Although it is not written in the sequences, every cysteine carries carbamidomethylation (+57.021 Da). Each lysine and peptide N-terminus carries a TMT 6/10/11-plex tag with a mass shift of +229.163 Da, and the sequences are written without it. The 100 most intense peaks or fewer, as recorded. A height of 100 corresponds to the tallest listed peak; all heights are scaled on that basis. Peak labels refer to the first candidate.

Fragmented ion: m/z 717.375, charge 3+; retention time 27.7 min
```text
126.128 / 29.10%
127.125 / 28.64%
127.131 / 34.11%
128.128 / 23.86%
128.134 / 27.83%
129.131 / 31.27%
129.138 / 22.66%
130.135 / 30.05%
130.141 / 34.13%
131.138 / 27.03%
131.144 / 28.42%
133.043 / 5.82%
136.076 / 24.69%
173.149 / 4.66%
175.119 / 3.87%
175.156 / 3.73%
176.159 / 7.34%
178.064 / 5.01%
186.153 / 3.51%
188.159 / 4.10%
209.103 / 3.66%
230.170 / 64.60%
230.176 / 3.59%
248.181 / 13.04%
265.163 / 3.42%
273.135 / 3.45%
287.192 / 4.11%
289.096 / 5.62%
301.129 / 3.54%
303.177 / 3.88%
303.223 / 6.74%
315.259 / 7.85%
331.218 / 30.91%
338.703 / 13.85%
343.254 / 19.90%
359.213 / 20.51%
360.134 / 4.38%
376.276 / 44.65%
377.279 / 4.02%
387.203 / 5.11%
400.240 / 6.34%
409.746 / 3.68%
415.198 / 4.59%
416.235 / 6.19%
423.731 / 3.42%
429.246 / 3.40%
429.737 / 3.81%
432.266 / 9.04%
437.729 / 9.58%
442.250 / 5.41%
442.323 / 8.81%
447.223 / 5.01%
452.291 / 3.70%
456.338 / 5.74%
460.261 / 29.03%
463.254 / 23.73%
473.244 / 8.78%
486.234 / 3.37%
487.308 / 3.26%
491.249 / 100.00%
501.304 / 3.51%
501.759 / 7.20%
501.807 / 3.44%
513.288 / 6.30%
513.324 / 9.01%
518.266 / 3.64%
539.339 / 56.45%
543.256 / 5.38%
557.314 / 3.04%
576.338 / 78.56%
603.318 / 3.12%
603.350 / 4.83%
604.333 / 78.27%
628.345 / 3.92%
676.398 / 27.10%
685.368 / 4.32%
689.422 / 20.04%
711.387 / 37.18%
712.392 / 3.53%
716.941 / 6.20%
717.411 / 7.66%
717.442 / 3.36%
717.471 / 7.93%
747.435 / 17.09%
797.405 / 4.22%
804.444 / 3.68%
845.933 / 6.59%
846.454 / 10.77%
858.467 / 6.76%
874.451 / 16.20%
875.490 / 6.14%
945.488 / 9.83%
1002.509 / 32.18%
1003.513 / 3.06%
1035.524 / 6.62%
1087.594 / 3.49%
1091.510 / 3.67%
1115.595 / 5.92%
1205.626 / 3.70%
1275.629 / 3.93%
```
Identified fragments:
m/z 230.170: whole tag
m/z 539.339: y2
m/z 376.276: y1
m/z 711.387: b5
m/z 130.141: reporter ion
m/z 127.131: reporter ion
m/z 1002.509: b8
m/z 129.131: reporter ion
m/z 331.218: a1
m/z 130.135: reporter ion
m/z 126.128: reporter ion
m/z 460.261: b2
m/z 127.125: reporter ion
m/z 131.144: reporter ion
m/z 128.134: reporter ion
m/z 676.398: y3
m/z 131.138: reporter ion
m/z 136.076: immonium Y
m/z 128.128: reporter ion
m/z 129.138: reporter ion
m/z 359.213: b1
m/z 747.435: y4
m/z 874.451: b6
m/z 338.703: y3(2+)
m/z 846.454: a6
m/z 945.488: b7
m/z 432.266: a2
m/z 858.467: y5-NH3
m/z 1035.524: y6
m/z 845.933: y13(2+)
m/z 875.490: y5
m/z 1115.595: b9
m/z 133.043: immonium C(cam)
m/z 442.250: b2-H2O
m/z 543.256: int PPGYAG
m/z 415.198: int PPGY
m/z 360.134: int CQA
m/z 797.405: y12(2+)
m/z 377.279: y1 iso1
m/z 1275.629: b10
m/z 429.737: y5-NH3(2+)
m/z 1205.626: y8
m/z 518.266: y6(2+)
m/z 712.392: b5 iso1
m/z 1087.594: a9
m/z 486.234: int PPGYA
m/z 603.318: y8(2+)
m/z 1003.513: b8 iso1
m/z 557.314: b3
Possible identities:
1) ETPPGYAGLCQAHYK: very strong
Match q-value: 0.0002
Precursor neutral mass: 2149.103 Da

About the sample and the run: The sample is from Rattus norvegicus. Experimental condition: material: whole brain. Protein digestion was performed with trypsin. Acquisition details: instrument Orbitrap Fusion, fragmentation HCD.